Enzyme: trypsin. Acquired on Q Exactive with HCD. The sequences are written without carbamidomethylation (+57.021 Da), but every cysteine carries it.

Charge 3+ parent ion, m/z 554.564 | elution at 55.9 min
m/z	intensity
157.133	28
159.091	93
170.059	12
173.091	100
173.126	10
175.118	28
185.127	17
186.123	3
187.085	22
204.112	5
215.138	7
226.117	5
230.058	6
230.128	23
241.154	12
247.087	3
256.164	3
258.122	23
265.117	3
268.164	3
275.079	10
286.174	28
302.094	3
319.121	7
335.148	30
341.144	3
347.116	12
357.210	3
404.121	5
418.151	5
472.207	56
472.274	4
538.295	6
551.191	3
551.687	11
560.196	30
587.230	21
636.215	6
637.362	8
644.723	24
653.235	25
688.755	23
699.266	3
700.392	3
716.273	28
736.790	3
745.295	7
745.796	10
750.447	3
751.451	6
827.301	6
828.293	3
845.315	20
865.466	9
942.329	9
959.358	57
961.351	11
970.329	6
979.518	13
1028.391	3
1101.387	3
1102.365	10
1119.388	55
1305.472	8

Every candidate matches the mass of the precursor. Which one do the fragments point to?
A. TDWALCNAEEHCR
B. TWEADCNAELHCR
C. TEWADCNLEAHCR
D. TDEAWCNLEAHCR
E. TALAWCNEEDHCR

TALAWCNEEDHCR (E). The matched b and y ions number 3 for A, 3 for B, 3 for C, 3 for D and 16 for E.

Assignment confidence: firm
Fragment assignments:
157.133  AL-CO internal
159.091  imm W
173.091  b2
175.118  y1
185.127  AL internal
230.128  AW-CO internal
256.164  ALA internal
258.122  AW internal
268.164  b3-H2O
275.079  CN internal
286.174  b3
319.121  WC-CO internal
335.148  y2
347.116  WC internal
357.210  b4
404.121  CNE internal
418.151  AWC internal
472.207  y3
551.191  y8-H2O^2+
551.687  y8-NH3^2+
560.196  y8^2+
587.230  y4
644.723  y9-NH3^2+
653.235  y9^2+
688.755  y10^2+
716.273  y5
736.790  y11-NH3^2+
745.295  y11^2+
745.796  y11^2+ iso1
827.301  y6-H2O
828.293  y6-NH3
845.315  y6
942.329  y7-NH3
959.358  y7
1102.365  y8-NH3
1119.388  y8
1305.472  y9